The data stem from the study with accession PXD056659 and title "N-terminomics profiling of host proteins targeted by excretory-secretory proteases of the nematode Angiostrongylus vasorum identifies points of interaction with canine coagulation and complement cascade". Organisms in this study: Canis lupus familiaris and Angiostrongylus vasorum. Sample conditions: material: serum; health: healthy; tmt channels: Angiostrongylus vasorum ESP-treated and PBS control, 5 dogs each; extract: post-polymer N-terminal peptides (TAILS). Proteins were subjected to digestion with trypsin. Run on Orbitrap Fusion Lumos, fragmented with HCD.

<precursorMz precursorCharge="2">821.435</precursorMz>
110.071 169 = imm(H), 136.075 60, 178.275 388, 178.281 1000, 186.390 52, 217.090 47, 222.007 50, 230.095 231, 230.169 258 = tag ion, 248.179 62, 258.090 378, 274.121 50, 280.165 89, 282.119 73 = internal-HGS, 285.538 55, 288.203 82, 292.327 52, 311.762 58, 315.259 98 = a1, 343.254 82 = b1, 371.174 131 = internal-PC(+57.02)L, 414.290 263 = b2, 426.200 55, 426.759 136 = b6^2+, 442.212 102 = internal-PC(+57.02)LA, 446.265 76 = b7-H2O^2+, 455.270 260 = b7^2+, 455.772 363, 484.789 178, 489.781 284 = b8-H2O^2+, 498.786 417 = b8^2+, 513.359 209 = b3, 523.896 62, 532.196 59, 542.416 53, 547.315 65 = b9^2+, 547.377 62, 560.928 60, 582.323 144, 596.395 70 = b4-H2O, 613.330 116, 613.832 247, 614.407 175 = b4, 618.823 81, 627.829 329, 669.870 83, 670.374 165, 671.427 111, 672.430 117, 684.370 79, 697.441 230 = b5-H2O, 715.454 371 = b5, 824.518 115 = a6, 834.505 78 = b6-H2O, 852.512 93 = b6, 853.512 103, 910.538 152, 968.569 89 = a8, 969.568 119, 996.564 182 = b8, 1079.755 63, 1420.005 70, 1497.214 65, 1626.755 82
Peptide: (+229.16)-LAVTTHGSPC(+57.02)LAW (prob. 99%)
Elemental formula: C71[13C]4H117N18[15N]O20S
Calculated mass: 1640.8548 Da
Share of listed intensity explained: 41%
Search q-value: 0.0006
Observed mass: 1640.855 Da
Cleavage: one end was not made by the enzyme
Residues whose order the peaks leave open: C10-W13